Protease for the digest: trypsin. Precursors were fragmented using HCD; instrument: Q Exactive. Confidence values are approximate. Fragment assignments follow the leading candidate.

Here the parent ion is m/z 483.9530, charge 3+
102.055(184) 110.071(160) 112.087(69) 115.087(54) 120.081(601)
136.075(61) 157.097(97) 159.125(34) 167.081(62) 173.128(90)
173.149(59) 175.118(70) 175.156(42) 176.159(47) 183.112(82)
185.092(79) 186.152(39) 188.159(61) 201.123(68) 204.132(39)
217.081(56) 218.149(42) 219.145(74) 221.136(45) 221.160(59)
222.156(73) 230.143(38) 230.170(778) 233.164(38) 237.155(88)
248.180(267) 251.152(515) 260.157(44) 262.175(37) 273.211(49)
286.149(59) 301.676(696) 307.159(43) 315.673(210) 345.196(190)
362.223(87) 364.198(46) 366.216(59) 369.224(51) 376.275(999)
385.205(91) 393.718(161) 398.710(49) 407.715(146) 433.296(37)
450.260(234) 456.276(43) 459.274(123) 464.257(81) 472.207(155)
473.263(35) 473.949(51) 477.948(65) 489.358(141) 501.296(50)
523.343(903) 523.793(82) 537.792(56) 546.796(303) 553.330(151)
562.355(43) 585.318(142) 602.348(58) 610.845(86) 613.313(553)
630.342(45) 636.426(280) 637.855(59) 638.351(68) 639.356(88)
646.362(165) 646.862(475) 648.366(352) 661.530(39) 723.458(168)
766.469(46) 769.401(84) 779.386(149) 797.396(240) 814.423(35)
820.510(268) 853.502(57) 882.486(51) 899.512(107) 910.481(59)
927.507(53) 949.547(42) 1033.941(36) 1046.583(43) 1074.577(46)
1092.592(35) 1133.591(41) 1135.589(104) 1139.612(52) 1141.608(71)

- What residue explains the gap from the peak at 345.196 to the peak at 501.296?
  Measured gap 156.100 versus residue mass 156.101: a match to arginine (R).

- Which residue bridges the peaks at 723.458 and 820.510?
  Difference 97.052, in line with proline (P) (residue mass 97.053).

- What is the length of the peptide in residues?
  It contains 8 residues.

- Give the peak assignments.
  y1 +K[TMT6plex] = 376.28, y2 +F = 523.34, y2++ = 262.18, y3 +L = 636.43, y4 +S = 723.46, y5 +P = 820.51, y6 +E = 949.55, y7++ +R = 553.33, y7+++ = 369.22, b1 +[TMT6plex]-D = 345.20, b2 +R = 501.30, b2++ = 251.15, b3 +E = 630.34, b3++ = 315.67, b4++ +P = 364.20, b5 +S = 814.42, b5++ = 407.72, b6 +L = 927.51, b6++ = 464.26, b7 +F = 1074.58, b7++ = 537.79, b3-NH3 = 613.31, b3-NH3++ = 307.16, b5-NH3 = 797.40, b5-H2O++ = 398.71, b6-NH3 = 910.48, a3 = 602.35, a6 = 899.51, a7 = 1046.58, precursor-H2O+++ = 477.95, internal PS-CO = 157.10, internal PS-H2O = 167.08, internal SL-CO = 173.13, internal SL-H2O = 183.11, internal PS = 185.09, internal SL = 201.12, internal RE = 286.15, imm. E = 102.06, imm. R-NH3 = 112.09, imm. F = 120.08, cleaved tag = 230.17

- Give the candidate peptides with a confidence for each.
  [TMT6plex]-DREPSLFK[TMT6plex] [99%]